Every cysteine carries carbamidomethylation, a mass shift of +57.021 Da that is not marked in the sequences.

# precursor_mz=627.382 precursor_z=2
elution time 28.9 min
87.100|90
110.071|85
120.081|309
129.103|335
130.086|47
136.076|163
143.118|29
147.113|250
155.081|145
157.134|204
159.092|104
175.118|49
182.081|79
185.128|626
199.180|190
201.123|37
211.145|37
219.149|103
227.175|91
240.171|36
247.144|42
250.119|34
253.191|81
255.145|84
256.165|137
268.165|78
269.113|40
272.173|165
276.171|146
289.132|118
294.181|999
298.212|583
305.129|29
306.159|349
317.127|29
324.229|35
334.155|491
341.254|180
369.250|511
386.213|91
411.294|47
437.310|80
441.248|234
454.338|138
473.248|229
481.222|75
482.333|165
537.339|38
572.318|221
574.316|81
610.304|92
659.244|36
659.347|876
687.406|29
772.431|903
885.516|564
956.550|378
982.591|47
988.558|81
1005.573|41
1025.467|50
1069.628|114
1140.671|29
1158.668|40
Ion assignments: {"175.118": "y1", "272.173": "y2", "386.213": "y3", "473.248": "y4", "572.318": "y5", "659.347": "y6", "772.431": "y7", "885.516": "y8", "956.550": "y9", "1069.628": "y10", "1140.671": "y11", "185.128": "b2", "298.212": "b3", "369.250": "b4", "482.333": "b5", "982.591": "b10", "255.145": "y2-17", "157.134": "a2", "341.254": "a4", "454.338": "a5", "199.180": "internal LI-28", "201.123": "internal IS", "227.175": "internal LI", "256.165": "internal ALA", "411.294": "internal LALI"}
Best hit: LALALISVSNPR - 99%
PTMs: none | Calculated monoisotopic mass: 1252.7503 Da | Bond coverage: 11 of 11 | From protein: 26S proteasome non-ATPase regulatory subunit 2 (PSMD2, Q13200) | Location: 692-703 | Species: Homo sapiens | Observed mass: 1252.749 Da

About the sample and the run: The sample was taken from Homo sapiens. Sample conditions: run type: fraction series; strain: Hep3B; material: cells; health: hepatocellular carcinoma; method: Q Exactive, data-dependent LC-MS/MS; fraction: fraction 21. The experiment used HCD for fragmentation.